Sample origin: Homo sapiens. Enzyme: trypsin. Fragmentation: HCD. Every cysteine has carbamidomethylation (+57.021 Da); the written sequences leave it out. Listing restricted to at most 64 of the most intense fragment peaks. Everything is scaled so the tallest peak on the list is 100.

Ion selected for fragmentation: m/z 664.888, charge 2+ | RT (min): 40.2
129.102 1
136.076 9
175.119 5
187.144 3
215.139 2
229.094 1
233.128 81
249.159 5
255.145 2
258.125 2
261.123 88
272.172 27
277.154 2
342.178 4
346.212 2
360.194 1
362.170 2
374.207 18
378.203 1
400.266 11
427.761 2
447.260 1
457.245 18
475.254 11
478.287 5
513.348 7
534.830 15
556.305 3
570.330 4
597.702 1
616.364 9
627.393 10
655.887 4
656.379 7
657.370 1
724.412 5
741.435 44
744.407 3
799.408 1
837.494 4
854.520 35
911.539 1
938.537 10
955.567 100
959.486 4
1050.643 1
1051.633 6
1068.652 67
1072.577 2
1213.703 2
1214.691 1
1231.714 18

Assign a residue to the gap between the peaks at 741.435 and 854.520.
Gap: 113.085 | Match: leucine or isoleucine (L/I) | Residue mass: 113.084

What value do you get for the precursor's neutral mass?
In daltons, 1327.761, from (m/z − 1.00728) × 2.

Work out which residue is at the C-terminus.
Arginine [R].

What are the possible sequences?
1. PYITINNLKPR (99%)

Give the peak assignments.
immonium Y 136.076, y1 175.119, IT-CO internal 187.144, IT internal 215.139, NN internal 229.094, a2 233.128, YI-CO internal 249.159, y2-NH3 255.145, b2 261.123, y2 272.172, YI internal 277.154, INN internal 342.178, a3 346.212, YIT-H2O internal 360.194, b3 374.207, YIT internal 378.203, y3 400.266, y7 2+ 427.761, a4 447.260, b4-H2O 457.245, b4 475.254, y8 2+ 478.287, y4 513.348, y9 2+ 534.830, b5-H2O 570.330, y10 2+ 616.364, y5 627.393, precursor-H2O 2+ 655.887, precursor-NH3 2+ 656.379, y6-NH3 724.412, y6 741.435, y7-NH3 837.494, y7 854.520, y8-NH3 938.537, y8 955.567, y9-H2O 1050.643, y9-NH3 1051.633, y9 1068.652, y10-H2O 1213.703, y10-NH3 1214.691, y10 1231.714